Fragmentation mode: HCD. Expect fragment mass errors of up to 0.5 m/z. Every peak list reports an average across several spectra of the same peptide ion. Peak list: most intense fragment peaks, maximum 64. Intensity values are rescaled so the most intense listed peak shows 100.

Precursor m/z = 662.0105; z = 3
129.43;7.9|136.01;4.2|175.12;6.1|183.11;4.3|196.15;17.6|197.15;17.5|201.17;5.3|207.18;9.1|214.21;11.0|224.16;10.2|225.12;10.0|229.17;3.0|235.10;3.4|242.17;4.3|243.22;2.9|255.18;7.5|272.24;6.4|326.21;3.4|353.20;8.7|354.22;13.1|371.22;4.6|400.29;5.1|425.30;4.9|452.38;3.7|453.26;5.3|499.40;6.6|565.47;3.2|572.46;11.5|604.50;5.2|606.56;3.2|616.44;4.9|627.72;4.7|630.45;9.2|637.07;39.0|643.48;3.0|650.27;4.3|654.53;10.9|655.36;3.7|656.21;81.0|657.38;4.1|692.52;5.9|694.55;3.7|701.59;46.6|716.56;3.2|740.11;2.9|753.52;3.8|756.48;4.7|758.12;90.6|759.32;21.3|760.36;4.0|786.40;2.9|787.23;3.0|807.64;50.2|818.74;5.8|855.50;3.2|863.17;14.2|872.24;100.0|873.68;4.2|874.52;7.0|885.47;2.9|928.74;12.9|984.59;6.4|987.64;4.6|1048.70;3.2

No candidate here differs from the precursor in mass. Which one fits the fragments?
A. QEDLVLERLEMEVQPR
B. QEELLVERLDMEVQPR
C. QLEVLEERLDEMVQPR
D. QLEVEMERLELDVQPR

C, i.e. QLEVLEERLDEMVQPR. Matching the b and y ions to the spectrum gives 7 for A, 10 for B, 17 for C and 11 for D.

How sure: firm
Peak labels:
y1: 175.12
a2: 214.21
b2-H2O: 224.16
b2: 242.17
y2: 272.24
b3-H2O: 353.20
b3-NH3: 354.22
b3: 371.22
y3: 400.29
b4-H2O: 452.38
b5-H2O: 565.47
y9++: 572.46
y5: 630.45
y10++: 637.07
p-H2O+++: 656.21
b6-H2O: 694.55
y11++: 701.59
y12++: 758.12
y13++: 807.64
y14-H2O++: 863.17
y14++: 872.24
y7: 874.52
y15++: 928.74
y8: 987.64